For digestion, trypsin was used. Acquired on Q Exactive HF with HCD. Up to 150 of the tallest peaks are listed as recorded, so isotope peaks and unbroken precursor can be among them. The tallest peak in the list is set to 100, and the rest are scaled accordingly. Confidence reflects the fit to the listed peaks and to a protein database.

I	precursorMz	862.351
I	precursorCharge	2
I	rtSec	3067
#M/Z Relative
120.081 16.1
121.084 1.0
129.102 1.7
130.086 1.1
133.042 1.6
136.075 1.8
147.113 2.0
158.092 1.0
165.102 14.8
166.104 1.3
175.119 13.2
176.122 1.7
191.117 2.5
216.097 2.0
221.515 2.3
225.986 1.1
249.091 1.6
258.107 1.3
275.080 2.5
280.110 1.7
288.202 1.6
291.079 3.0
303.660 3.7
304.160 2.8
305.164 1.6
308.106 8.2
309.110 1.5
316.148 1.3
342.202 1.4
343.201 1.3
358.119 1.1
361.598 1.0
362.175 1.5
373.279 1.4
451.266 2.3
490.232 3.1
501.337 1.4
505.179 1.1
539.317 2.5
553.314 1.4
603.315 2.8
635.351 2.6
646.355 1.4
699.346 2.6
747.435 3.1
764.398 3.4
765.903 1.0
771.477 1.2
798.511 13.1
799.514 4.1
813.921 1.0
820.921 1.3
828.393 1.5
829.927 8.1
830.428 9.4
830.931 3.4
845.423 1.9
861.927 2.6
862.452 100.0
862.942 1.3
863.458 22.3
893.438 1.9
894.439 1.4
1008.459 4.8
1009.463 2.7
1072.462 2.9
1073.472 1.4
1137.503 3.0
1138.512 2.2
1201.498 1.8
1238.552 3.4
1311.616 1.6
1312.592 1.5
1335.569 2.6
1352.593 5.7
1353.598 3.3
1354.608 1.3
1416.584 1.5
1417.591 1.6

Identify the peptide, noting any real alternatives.
FC(cam)NTEDEETM(ox)YLR, 99%

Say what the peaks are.
imm. F (120.081), imm. F M+1 (121.084), imm. C(cam) (133.042), imm. Y (136.075), y1-NH3 (158.092), y1 (175.119), y1 M+1 (176.122), a2 (280.110), y2 (288.202), b2 (308.106), b2 M+1 (309.110), y3 (451.266), b4-H2O (505.179), y5-CH4SO (635.351), y5 (699.346), y6-CH4SO (764.398), y6 (828.393), y7-CH4SO (893.438), y7-CH4SO M+1 (894.439), y8-CH4SO (1008.459), y8-CH4SO M+1 (1009.463), y8 (1072.462), y8 M+1 (1073.472), y9-CH4SO (1137.503), y9-CH4SO M+1 (1138.512), y9 (1201.498), y10-CH4SO (1238.552), y11-CH4SO (1352.593), y11-CH4SO M+1 (1353.598), y11-CH4SO M+2 (1354.608), y11 (1416.584), y11 M+1 (1417.591)

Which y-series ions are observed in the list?
y1, y2, y3, y5, y6, y8, y9 and y11.